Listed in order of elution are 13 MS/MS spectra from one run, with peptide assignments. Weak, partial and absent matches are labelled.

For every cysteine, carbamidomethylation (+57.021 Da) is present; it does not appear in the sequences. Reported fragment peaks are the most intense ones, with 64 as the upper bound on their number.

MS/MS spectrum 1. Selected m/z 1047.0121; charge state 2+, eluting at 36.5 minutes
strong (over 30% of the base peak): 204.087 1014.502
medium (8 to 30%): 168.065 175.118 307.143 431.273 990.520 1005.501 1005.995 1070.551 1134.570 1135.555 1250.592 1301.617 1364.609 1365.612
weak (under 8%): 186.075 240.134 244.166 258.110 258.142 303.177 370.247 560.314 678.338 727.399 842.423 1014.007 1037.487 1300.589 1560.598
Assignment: KLQEEVDDANM[Oxidation]ELEKQR isolated at M+2
Confidence: 0.99
Annotated peaks: 175.118 is y1; 303.177 is y2; 370.247 is b3; 431.273 is y3; 560.314 is y4; 727.399 is b6; 842.423 is b7; 1014.007 is p-CH4SO 2+; 1014.502 is p-CH4SO 2+ isotope; 1037.487 is p-NH3 2+; 1070.551 is y9-CH4SO; 1364.609 is y11; 1365.612 is y11 isotope

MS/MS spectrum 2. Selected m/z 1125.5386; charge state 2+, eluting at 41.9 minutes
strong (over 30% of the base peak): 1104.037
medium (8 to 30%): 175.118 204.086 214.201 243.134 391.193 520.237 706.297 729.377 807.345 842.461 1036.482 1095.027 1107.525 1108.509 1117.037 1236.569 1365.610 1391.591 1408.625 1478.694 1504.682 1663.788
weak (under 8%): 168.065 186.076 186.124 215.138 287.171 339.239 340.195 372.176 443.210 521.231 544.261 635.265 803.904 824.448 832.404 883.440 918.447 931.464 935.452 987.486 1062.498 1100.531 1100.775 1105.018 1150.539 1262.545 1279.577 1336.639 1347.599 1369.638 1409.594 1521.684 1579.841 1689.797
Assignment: unknown

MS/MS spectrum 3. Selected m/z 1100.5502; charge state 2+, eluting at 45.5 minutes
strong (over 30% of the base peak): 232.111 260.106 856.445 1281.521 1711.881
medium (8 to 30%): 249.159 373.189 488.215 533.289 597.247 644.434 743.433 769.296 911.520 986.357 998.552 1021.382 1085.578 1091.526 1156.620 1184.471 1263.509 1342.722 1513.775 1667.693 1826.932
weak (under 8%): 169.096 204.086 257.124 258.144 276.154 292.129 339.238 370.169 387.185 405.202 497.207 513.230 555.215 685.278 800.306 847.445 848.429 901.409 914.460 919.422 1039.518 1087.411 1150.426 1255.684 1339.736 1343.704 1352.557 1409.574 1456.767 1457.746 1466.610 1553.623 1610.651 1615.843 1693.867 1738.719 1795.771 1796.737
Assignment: CVLDPTGNSVASSPAPIKEEK isolated at M+1
Confidence: 0.99
Annotated peaks: 169.096 is internal PA; 232.111 is a2; 258.144 is y2-H2O; 260.106 is b2; 276.154 is y2; 339.238 is internal PIK; 370.169 is internal PTGN; 373.189 is b3; 387.185 is y3-H2O; 405.202 is y3; 488.215 is b4; 533.289 is y4; 743.433 is y6; 847.445 is y17-H2O 2+; 856.445 is y17 2+; 911.520 is y8; 998.552 is y9; 1085.578 is y10; 1091.526 is p-NH3 2+; 1156.620 is y11; 1255.684 is y12; 1342.722 is y13; 1456.767 is y14; 1513.775 is y15; 1693.867 is y17-H2O; 1711.881 is y17; 1826.932 is y18

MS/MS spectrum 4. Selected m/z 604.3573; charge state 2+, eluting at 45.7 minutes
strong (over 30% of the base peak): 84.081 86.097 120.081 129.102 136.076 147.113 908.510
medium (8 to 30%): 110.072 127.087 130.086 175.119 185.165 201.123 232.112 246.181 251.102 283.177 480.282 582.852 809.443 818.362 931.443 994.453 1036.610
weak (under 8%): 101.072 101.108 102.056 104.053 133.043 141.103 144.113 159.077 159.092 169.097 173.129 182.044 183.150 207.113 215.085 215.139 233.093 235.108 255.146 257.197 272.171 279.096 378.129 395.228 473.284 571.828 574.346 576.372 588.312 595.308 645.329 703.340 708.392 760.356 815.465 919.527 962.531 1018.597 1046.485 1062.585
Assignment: K[Carbamyl]KVTLDSFVK
Confidence: 0.75
Other possibilities: KK[Carbamyl]VTLDSFVK - 0.10
Annotated peaks (first sequence): 84.081 is imm(K-NH3); 86.097 is imm(L/I); 101.108 is imm(K); 120.081 is imm(F); 129.102 is y1-H2O; 130.086 is y1-NH3; 144.113 is a1; 147.113 is y1; 246.181 is y2; 283.177 is b2-NH3; 480.282 is y4; 595.308 is y5; 708.392 is y6; 809.443 is y7; 815.465 is b7; 908.510 is y8; 962.531 is b8; 1018.597 is y9-H2O; 1036.610 is y9

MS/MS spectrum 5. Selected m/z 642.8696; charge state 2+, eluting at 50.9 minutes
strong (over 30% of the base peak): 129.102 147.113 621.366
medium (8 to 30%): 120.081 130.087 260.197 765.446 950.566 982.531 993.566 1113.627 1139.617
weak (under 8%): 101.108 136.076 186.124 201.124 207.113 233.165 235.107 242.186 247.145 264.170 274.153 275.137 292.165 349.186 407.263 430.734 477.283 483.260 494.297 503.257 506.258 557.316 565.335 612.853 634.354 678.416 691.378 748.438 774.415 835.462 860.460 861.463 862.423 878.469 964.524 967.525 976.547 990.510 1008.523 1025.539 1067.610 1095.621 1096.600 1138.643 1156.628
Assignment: KYGK[Carbamyl]SLASFIK
Confidence: 0.90
Annotated peaks: 101.108 is a1; 120.081 is imm(F); 129.102 is y1-H2O; 130.087 is y1-NH3; 136.076 is imm(Y); 147.113 is y1; 201.124 is internal SL; 207.113 is internal SF-CO; 235.107 is internal SF; 242.186 is y2-H2O; 260.197 is y2; 264.170 is a2; 274.153 is b2-H2O; 275.137 is b2-NH3; 292.165 is b2; 349.186 is b3; 407.263 is y3; 430.734 is b8-H2O 2+; 494.297 is y4; 503.257 is b4-NH3; 565.335 is y5; 634.354 is p-NH3 2+; 678.416 is y6; 765.446 is y7; 774.415 is b7-NH3; 860.460 is b8-H2O; 878.469 is b8; 976.547 is y9-NH3; 993.566 is y9; 1008.523 is b9-NH3; 1025.539 is b9; 1139.617 is y10-NH3; 1156.628 is y10

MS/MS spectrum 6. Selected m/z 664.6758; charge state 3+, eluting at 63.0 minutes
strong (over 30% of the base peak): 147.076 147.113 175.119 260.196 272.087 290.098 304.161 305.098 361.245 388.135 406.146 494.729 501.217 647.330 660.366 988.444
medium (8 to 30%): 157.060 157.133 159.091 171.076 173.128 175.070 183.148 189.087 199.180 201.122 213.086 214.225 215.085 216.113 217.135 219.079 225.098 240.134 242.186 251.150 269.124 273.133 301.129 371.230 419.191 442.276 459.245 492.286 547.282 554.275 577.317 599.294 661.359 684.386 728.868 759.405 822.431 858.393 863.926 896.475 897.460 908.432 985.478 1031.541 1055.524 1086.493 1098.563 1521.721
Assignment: AIHHLDADDIEALEKIST isolated at M+1
Confidence: 0.60
Annotated peaks: 157.133 is a2; 189.087 is y2-H2O; 459.245 is b4; 494.729 is b9 2+; 577.317 is y5; 988.444 is b9

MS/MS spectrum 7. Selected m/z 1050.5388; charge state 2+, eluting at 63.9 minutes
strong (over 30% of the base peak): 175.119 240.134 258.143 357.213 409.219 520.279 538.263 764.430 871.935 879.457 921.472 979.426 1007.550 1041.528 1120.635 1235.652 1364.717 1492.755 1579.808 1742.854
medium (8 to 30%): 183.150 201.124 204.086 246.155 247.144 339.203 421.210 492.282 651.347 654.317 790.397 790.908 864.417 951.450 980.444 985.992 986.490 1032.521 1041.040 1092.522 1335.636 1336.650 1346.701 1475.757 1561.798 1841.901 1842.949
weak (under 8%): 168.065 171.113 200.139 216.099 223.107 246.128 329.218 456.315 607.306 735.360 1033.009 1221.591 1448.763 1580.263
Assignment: KEVYSQEDIKDLIEYAR isolated at M+1
Confidence: 0.99
Annotated peaks: 175.119 is y1; 216.099 is internal SQ; 240.134 is b2-H2O; 246.155 is y2; 258.143 is b2; 329.218 is a3; 339.203 is b3-H2O; 357.213 is b3; 409.219 is y3; 492.282 is a4; 520.279 is b4; 538.263 is y4; 607.306 is b5; 651.347 is y5; 735.360 is b6; 764.430 is y6; 790.397 is y13 2+; 864.417 is b7; 871.935 is y14 2+; 879.457 is y7; 921.472 is y15 2+; 979.426 is b8; 985.992 is y16 2+; 986.490 is y16 2+ isotope; 1007.550 is y8; 1041.040 is p-H2O 2+; 1041.528 is p-NH3 2+; 1092.522 is b9; 1120.635 is y9; 1235.652 is y10; 1335.636 is b11; 1336.650 is b11 isotope; 1346.701 is y11-H2O; 1364.717 is y11; 1475.757 is y12-NH3; 1492.755 is y12; 1561.798 is b13; 1579.808 is y13; 1742.854 is y14; 1841.901 is y15

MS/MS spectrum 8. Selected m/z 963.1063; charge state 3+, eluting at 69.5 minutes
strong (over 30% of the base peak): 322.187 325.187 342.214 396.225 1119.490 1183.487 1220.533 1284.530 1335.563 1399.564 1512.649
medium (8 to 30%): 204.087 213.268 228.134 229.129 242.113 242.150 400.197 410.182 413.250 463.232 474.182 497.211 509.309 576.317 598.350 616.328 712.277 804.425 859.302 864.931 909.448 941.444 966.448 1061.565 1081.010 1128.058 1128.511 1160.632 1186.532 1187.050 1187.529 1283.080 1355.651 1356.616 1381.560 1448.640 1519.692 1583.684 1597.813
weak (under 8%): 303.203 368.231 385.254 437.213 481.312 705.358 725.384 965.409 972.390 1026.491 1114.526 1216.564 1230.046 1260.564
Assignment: GPSWSPDFGDQDGGEGHVGTVVEICGVK isolated at M+1
Confidence: 0.90
Annotated peaks: 242.113 is b3; 303.203 is y3; 410.182 is b4-H2O; 463.232 is y4; 497.211 is b5-H2O; 576.317 is y5; 705.358 is y6; 804.425 is y7; 1061.565 is y10; 1160.632 is y11; 1186.532 is y23 2+; 1230.046 is y24 2+

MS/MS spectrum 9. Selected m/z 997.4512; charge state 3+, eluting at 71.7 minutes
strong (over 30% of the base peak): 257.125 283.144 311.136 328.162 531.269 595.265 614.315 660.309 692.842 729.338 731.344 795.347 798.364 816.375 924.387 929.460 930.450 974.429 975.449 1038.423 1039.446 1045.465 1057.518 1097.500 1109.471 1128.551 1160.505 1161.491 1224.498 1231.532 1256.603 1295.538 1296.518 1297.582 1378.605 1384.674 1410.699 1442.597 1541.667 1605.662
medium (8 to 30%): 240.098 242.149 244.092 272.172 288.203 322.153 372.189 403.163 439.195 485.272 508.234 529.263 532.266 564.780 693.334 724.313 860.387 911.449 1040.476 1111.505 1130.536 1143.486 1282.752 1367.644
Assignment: KQDLEDSLQAQQYFADANEAESWM[Oxidation]R isolated at M+1
Confidence: 0.98
Annotated peaks: 242.149 is internal LQ; 244.092 is internal QD; 257.125 is internal QQ; 322.153 is y2; 328.162 is internal QAQ; 372.189 is b3; 403.163 is internal ESW; 439.195 is internal QYF; 485.272 is b4; 508.234 is y3; 529.263 is b9 2+; 531.269 is y4-CH4SO; 564.780 is b10 2+; 595.265 is y4; 614.315 is b5; 660.309 is y5-CH4SO; 692.842 is b12 2+; 724.313 is y5; 729.338 is b6; 731.344 is y6-CH4SO; 795.347 is y6; 798.364 is b7-H2O; 816.375 is b7; 860.387 is y7-CH4SO; 911.449 is b8-H2O; 924.387 is y7; 929.460 is b8; 974.429 is y8-CH4SO; 1038.423 is y8; 1045.465 is y9-CH4SO; 1057.518 is b9; 1109.471 is y9; 1128.551 is b10; 1160.505 is y10-CH4SO; 1224.498 is y10; 1231.532 is y11-CH4SO; 1256.603 is b11; 1295.538 is y11; 1367.644 is b12-NH3; 1378.605 is y12-CH4SO; 1384.674 is b12; 1442.597 is y12; 1541.667 is y13-CH4SO; 1605.662 is y13

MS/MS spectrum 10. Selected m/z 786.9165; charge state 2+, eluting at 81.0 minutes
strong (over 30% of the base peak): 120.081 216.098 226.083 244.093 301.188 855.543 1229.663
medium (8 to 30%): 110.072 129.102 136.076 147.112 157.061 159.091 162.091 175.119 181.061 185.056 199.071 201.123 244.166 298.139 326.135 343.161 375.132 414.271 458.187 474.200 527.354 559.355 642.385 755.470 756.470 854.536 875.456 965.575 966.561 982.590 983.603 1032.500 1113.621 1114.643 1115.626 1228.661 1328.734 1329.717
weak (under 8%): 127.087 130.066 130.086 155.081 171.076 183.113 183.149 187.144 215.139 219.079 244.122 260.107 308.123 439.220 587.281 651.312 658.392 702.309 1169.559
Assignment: NEVDMQVLDLLGPK isolated at M+2
Confidence: 0.99
Annotated peaks: 127.087 is internal GP-CO; 129.102 is y1-H2O; 130.086 is y1-NH3; 147.112 is y1; 155.081 is internal GP; 216.098 is a2; 226.083 is b2-H2O; 244.093 is b2; 244.166 is y2; 260.107 is internal MQ; 301.188 is y3; 326.135 is b3-NH3; 343.161 is b3; 375.132 is internal DMQ; 414.271 is y4; 458.187 is b4; 474.200 is internal VDMQ; 527.354 is y5; 642.385 is y6; 755.470 is y7; 756.470 is y7 isotope; 854.536 is y8; 855.543 is y8 isotope; 965.575 is y9-NH3; 982.590 is y9; 1113.621 is y10; 1228.661 is y11; 1229.663 is y11 isotope

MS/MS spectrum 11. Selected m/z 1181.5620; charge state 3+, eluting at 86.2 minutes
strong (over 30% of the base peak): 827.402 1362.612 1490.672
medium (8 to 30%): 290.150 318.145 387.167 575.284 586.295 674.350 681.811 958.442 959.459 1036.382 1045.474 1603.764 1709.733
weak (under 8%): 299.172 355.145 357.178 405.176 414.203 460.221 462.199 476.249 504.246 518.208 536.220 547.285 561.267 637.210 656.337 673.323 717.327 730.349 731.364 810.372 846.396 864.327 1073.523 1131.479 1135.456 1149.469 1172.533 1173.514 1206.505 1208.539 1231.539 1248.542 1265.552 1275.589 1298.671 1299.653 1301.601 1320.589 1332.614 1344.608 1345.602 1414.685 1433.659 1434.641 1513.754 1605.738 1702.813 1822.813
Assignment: LGDAFAVGDLNSDGFDDLVIGAP[Oxidation]GYSMPGSPQEGR isolated at M+2
Confidence: 0.90
Annotated peaks: 290.150 is internal AFA; 357.178 is b4; 405.176 is internal DAFA; 414.203 is y8 2+; 476.249 is a5; 504.246 is b5; 547.285 is a6; 575.284 is b6; 586.295 is y5; 656.337 is b7-H2O; 673.323 is y6; 674.350 is b7; 730.349 is y7; 810.372 is y16 2+; 827.402 is y8; 846.396 is b9; 958.442 is y9; 1045.474 is y10; 1073.523 is b11; 1208.539 is y11; 1248.542 is y12-NH3; 1265.552 is y12; 1275.589 is b13; 1332.614 is b14; 1709.733 is b17; 1822.813 is b18

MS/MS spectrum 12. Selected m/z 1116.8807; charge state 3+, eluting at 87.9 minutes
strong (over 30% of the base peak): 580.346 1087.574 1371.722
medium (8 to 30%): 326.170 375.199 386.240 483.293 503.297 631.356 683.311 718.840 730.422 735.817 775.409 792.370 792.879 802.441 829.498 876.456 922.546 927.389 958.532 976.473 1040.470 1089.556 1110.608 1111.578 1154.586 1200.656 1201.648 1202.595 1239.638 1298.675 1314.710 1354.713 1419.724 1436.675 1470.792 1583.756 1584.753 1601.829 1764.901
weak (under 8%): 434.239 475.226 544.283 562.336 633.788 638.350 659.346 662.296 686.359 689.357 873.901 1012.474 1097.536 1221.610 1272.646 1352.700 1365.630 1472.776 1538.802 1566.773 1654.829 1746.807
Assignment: ILDGEM[Oxidation]DHIPEVAFYMVGNIEEVVQKAER isolated at M+1
Confidence: 0.98
Annotated peaks: 326.170 is internal PEV; 375.199 is y3; 503.297 is y4; 544.283 is y9 2+; 631.356 is y5; 633.788 is b11 2+; 683.311 is b12 2+; 686.359 is y12 2+; 718.840 is b13 2+; 730.422 is y6; 792.370 is b14 2+; 829.498 is y7; 873.901 is b15 2+; 927.389 is b8; 958.532 is y8; 976.473 is b9-CH4SO; 1012.474 is a9; 1040.470 is b9; 1087.574 is y9; 1097.536 is y19-NH3 2+; 1154.586 is y20 2+; 1200.656 is y10; 1314.710 is y11; 1354.713 is y12-NH3; 1365.630 is b12; 1371.722 is y12; 1436.675 is b13; 1470.792 is y13; 1583.756 is b14; 1584.753 is b14 isotope; 1601.829 is y14; 1746.807 is b15; 1764.901 is y15

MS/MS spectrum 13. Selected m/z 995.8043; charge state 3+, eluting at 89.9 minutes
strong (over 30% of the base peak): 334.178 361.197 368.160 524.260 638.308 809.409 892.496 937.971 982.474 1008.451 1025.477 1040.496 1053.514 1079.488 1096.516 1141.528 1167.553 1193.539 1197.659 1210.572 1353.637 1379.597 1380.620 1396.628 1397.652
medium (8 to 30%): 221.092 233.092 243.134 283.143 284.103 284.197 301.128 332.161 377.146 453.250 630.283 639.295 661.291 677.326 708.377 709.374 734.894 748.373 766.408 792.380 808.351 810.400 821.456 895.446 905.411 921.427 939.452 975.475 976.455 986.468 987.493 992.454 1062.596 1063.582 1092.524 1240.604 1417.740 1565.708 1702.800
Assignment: LGYFVNAFNDVYSVWNASEK[Carbamyl]NYWR
Confidence: 0.40
Annotated peaks: 221.092 is internal GY; 301.128 is internal WN; 334.178 is b3; 361.197 is y2; 368.160 is internal GYF; 377.146 is internal FND; 524.260 is y3; 638.308 is y4; 677.326 is b6-NH3; 748.373 is b7-NH3; 792.380 is y5-NH3; 809.409 is y5; 895.446 is b8-NH3; 921.427 is y6-NH3; 1008.451 is y7-NH3; 1025.477 is y7; 1079.488 is y8-NH3; 1096.516 is y8; 1141.528 is b10; 1193.539 is y9-NH3; 1210.572 is y9; 1240.604 is b11; 1379.597 is y10-NH3; 1396.628 is y10; 1397.652 is b23-NH3 2+; 1565.708 is y12-NH3

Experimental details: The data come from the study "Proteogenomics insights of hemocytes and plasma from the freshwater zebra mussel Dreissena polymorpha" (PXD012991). Organism(s): Dreissena polymorpha. Proteolytic enzyme: trypsin. Data were collected on Q Exactive.